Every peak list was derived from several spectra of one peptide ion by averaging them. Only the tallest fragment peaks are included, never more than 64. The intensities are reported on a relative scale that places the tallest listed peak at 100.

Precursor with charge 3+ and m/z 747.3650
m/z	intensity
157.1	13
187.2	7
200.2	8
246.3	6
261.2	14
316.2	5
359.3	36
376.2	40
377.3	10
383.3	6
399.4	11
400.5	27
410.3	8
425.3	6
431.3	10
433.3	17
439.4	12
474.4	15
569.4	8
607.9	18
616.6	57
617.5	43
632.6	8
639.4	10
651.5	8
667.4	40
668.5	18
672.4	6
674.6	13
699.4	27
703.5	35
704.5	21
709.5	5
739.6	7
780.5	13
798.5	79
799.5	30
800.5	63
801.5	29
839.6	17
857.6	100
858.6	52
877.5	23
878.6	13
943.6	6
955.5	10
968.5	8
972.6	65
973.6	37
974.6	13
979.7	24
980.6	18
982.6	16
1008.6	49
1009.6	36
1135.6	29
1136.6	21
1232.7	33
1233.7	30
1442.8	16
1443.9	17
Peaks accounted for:
y9	857.6
b7	798.5
y10	972.6
y8	800.5
y12^2 or y6	616.6
y9 13C	858.6
b9	1008.6
y10 13C	973.6
b9 13C	1009.6
y3	359.3
y7	703.5
y12	1232.7
b7 13C	799.5
y12 13C	1233.7
y11	1135.6
y8 13C	801.5
b6	699.4
b8-H2O	877.5
y11 13C	1136.6
y7 13C	704.5
y12-H2O^2	607.9
y9-H2O or b16-H2O^2	839.6
y14 13C	1443.9
y14	1442.8
y4	474.4
b7-H2O	780.5
y1-H2O	157.1
b8-H2O 13C	878.6
y10-NH3	955.5
y2	246.3
Sequence: MPAFDHVPLPYDGPSAADIAR - confident, 99%
PTMs: none
Chemical formula: C101H150N26O30S
Theoretical neutral mass: 2239.0732 Da
Matched intensity: 70%
Backbone bonds with an ion: 11 of 20
Stretches of unproven order: M1-H6, P8-L9, S15-A17, A20-R21

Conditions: Sample source (organism): Zea mays. The fragments were produced by HCD. Fragments were measured at unit resolution, so match them within 0.5 m/z.